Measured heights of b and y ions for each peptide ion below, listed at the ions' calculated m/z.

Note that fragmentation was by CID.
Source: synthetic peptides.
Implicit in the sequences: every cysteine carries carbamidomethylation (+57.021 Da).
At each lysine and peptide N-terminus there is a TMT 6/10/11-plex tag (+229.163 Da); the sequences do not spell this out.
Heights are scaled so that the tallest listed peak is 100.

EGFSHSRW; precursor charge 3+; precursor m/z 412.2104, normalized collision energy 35
> 205.097	3% <y1>
> 293.148	46% <y4^2>
> 336.664	30% <y5^2>
> 359.213	17% <b1>
> 361.198	31% <y2>
> 394.200	24% <b5^2>
> 416.234	30% <b2>
> 437.716	6% <b6^2>
> 438.709	7% <y7^2>
> 448.230	100% <y3>
> 515.767	19% <b7^2>
> 563.303	60% <b3>
> 585.289	33% <y4>
> 650.335	51% <b4>
> 672.321	10% <y5>

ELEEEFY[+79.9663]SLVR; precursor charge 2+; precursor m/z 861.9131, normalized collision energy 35
> 274.187	5% <y2>
> 359.213	54% <b1>
> 387.271	5% <y3>
> 472.297	40% <b2>
> 474.303	16% <y4>
> 497.226	4% <y7^2>
> 561.747	6% <y8^2>
> 601.339	86% <b3>
> 626.268	16% <y9^2>
> 682.810	8% <y10^2>
> 717.333	39% <y5>
> 730.382	100% <b4>
> 864.402	6% <y6>
> 993.444	12% <y7>
> 1006.493	47% <b6>
> 1122.487	21% <y8>
> 1249.523	27% <b7>
> 1251.529	25% <y9>
> 1336.555	10% <b8>
> 1364.613	51% <y10>
> 1449.639	16% <b9>
> 1548.707	56% <b10>

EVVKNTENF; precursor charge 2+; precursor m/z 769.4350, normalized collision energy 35
> 359.213	13% <b1>
> 457.807	7% <b4^2>
> 458.281	13% <b2>
> 514.829	13% <b5^2>
> 557.350	9% <b3>
> 565.353	11% <b6^2>
> 629.874	55% <b7^2>
> 686.895	100% <b8^2>
> 914.608	5% <b4>
> 981.520	14% <y6>
> 1028.651	2% <b5>
> 1080.589	12% <y7>
> 1129.698	2% <b6>
> 1179.657	11% <y8>
> 1258.741	2% <b7>

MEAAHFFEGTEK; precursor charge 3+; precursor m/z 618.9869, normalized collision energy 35
> 376.276	19% <y1>
> 385.197	61% <b5^2>
> 396.719	1% <y5^2>
> 458.731	59% <b6^2>
> 470.253	1% <y6^2>
> 490.253	4% <b2>
> 505.318	18% <y2>
> 532.265	38% <b7^2>
> 543.787	6% <y7^2>
> 561.290	3% <b3>
> 596.787	100% <b8^2>
> 606.366	15% <y3>
> 612.317	1% <y8^2>
> 625.297	3% <b9^2>
> 632.328	17% <b4>
> 663.387	46% <y4>
> 675.821	11% <b10^2>
> 683.354	4% <y10^2>
> 740.342	15% <b11^2>
> 769.386	14% <b5>
> 792.430	27% <y5>
> 916.455	3% <b6>
> 939.498	22% <y6>
> 1086.567	4% <y7>

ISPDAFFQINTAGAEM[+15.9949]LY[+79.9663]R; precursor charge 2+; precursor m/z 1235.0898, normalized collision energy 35
> 343.254	2% <b1>
> 418.149	5% <y2>
> 430.286	19% <b2>
> 527.339	5% <b3>
> 531.233	4% <y3>
> 642.366	100% <b4>
> 678.268	10% <y4>
> 713.403	14% <b5>
> 731.823	2% <y12^2>
> 805.358	2% <y13^2>
> 807.311	5% <y5>
> 860.472	31% <b6>
> 878.348	9% <y6>
> 914.410	2% <y15^2>
> 935.369	26% <y7>
> 971.924	3% <y16^2>
> 1006.406	16% <y8>
> 1007.540	33% <b7>
> 1020.450	8% <y17^2>
> 1063.966	8% <y18^2>
> 1107.454	26% <y9>
> 1135.599	50% <b8>
> 1221.497	12% <y10>
> 1248.683	29% <b9>
> 1334.581	19% <y11>
> 1362.725	25% <b10>
> 1462.640	3% <y12>
> 1463.773	12% <b11>
> 1534.810	28% <b12>
> 1591.832	13% <b13>
> 1609.708	18% <y13>
> 1662.869	11% <b14>
> 1756.776	9% <y14>
> 1791.911	20% <b15>
> 1827.814	41% <y15>
> 1938.947	2% <b16>
> 1942.840	6% <y16>

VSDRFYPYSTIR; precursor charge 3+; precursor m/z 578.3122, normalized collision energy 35
> 175.119	8% <y1>
> 288.203	1% <y2>
> 329.239	5% <b1>
> 344.203	29% <b4^2>
> 368.703	10% <y6^2>
> 389.251	1% <y3>
> 416.271	4% <b2>
> 417.737	7% <b5^2>
> 450.235	3% <y7^2>
> 476.283	14% <y4>
> 499.269	20% <b6^2>
> 531.298	56% <b3>
> 547.795	11% <b7^2>
> 601.819	100% <y9^2>
> 629.327	7% <b8^2>
> 639.346	9% <y5>
> 659.333	5% <y10^2>
> 672.843	15% <b9^2>
> 687.399	3% <b4>
> 702.849	10% <y11^2>
> 723.367	64% <b10^2>
> 736.399	47% <y6>
> 779.909	46% <b11^2>
> 899.462	9% <y7>
> 997.530	1% <b6>
> 1046.531	14% <y8>

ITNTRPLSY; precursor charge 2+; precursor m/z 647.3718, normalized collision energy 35
> 269.113	12% <y2>
> 343.254	35% <b1>
> 382.197	2% <y3>
> 408.250	60% <b5^2>
> 444.302	15% <b2>
> 456.777	5% <b6^2>
> 479.250	29% <y4>
> 513.319	23% <b7^2>
> 556.835	58% <b8^2>
> 558.345	23% <b3>
> 635.351	7% <y5>
> 659.393	14% <b4>
> 736.399	12% <y6>
> 815.494	27% <b5>
> 850.442	20% <y7>
> 951.489	100% <y8>
> 1025.630	2% <b7>

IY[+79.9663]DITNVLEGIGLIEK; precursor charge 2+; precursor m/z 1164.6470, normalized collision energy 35
> 343.254	8% <b1>
> 376.276	54% <y1>
> 505.318	15% <y2>
> 586.284	62% <b2>
> 618.402	15% <y3>
> 701.311	77% <b3>
> 731.486	8% <y4>
> 757.953	46% <y12^2>
> 788.508	100% <y5>
> 814.395	23% <b4>
> 901.592	23% <y6>
> 958.613	100% <y7>
> 993.524	8% <y15^2>
> 1029.486	77% <b6>
> 1087.656	62% <y8>
> 1128.554	69% <b7>
> 1200.740	46% <y9>
> 1241.638	38% <b8>
> 1299.808	8% <y10>
> 1370.681	54% <b9>
> 1413.851	15% <y11>
> 1427.702	23% <b10>
> 1514.899	23% <y12>
> 1540.786	46% <b11>
> 1627.983	31% <y13>
> 1710.892	15% <b13>
> 1953.018	15% <b15>

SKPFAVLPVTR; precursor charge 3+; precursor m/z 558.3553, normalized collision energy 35
> 175.119	7% <y1>
> 317.202	6% <b1>
> 337.734	36% <b2^2>
> 386.260	2% <b3^2>
> 459.794	18% <b4^2>
> 472.288	23% <y4>
> 495.313	49% <b5^2>
> 500.303	3% <y9^2>
> 544.847	38% <b6^2>
> 585.372	11% <y5>
> 601.389	100% <b7^2>
> 649.915	10% <b8^2>
> 674.460	6% <b2>
> 678.932	16% <y10^2>
> 684.440	11% <y6>
> 699.450	19% <b9^2>
> 749.974	17% <b10^2>
> 755.477	9% <y7>
> 902.546	2% <y8>
> 999.599	17% <y9>
> 1088.687	2% <b6>
> 1201.771	5% <b7>

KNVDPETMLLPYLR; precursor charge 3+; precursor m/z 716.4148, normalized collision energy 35
> 294.218	1% <b1^2>
> 351.239	3% <b2^2>
> 400.773	4% <b3^2>
> 458.287	100% <b4^2>
> 548.319	6% <y4>
> 571.335	5% <b6^2>
> 587.428	1% <b1>
> 616.839	5% <y10^2>
> 621.858	4% <b7^2>
> 661.403	4% <y5>
> 687.379	7% <b8^2>
> 701.471	2% <b2>
> 743.921	7% <b9^2>
> 774.487	4% <y6>
> 800.539	7% <b3>
> 905.528	2% <y7>
> 915.566	5% <b4>
> 930.521	1% <b12^2>
> 987.063	2% <b13^2>
> 1006.575	4% <y8>
> 1232.671	41% <y10>
> 1347.698	1% <y11>

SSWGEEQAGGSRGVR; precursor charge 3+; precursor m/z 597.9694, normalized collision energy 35
> 175.119	10% <y1>
> 244.159	2% <y4^2>
> 274.187	2% <y2>
> 287.675	2% <y5^2>
> 316.185	5% <y6^2>
> 317.202	11% <b1>
> 331.209	13% <y3>
> 344.696	9% <y7^2>
> 380.215	9% <y8^2>
> 404.234	14% <b2>
> 444.244	73% <y9^2>
> 487.310	4% <y4>
> 508.765	50% <y10^2>
> 573.286	14% <y11^2>
> 574.342	7% <y5>
> 590.314	24% <b3>
> 601.797	2% <y12^2>
> 631.363	4% <y6>
> 647.335	35% <b4>
> 688.385	18% <y7>
> 694.837	22% <y13^2>
> 731.350	25% <b12^2>
> 738.353	31% <y14^2>
> 759.422	31% <y8>
> 759.860	15% <b13^2>
> 776.378	100% <b5>
> 809.395	96% <b14^2>
> 887.481	6% <y9>
> 905.420	60% <b6>
> 1016.523	3% <y10>
> 1033.479	9% <b7>
> 1104.516	3% <b8>
> 1161.537	2% <b9>
> 1218.559	1% <b10>

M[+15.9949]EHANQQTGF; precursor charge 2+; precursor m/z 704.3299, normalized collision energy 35
> 223.108	1% <y2>
> 324.155	2% <y3>
> 377.206	2% <b1>
> 414.697	6% <b5^2>
> 452.214	7% <y4>
> 478.727	25% <b6^2>
> 506.248	5% <b2>
> 542.756	100% <b7^2>
> 580.273	10% <y5>
> 593.280	27% <b8^2>
> 621.790	27% <b9^2>
> 643.307	24% <b3>
> 694.315	2% <y6>
> 714.344	14% <b4>
> 765.353	5% <y7>
> 828.387	20% <b5>
> 902.411	3% <y8>
> 956.446	21% <b6>
> 1031.454	1% <y9>
> 1084.504	5% <b7>

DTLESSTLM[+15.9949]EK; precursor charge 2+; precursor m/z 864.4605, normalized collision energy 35
> 345.197	42% <b1>
> 376.276	52% <y1>
> 446.245	31% <b2>
> 505.318	23% <y2>
> 559.329	38% <b3>
> 641.842	3% <y9^2>
> 652.354	30% <y3>
> 688.371	100% <b4>
> 692.366	3% <y10^2>
> 765.438	18% <y4>
> 775.404	29% <b5>
> 953.518	21% <y6>
> 963.483	27% <b7>
> 1040.550	55% <y7>
> 1076.567	29% <b8>
> 1169.592	39% <y8>
> 1223.603	12% <b9>
> 1282.676	16% <y9>
> 1352.645	23% <b10>
> 1383.724	25% <y10>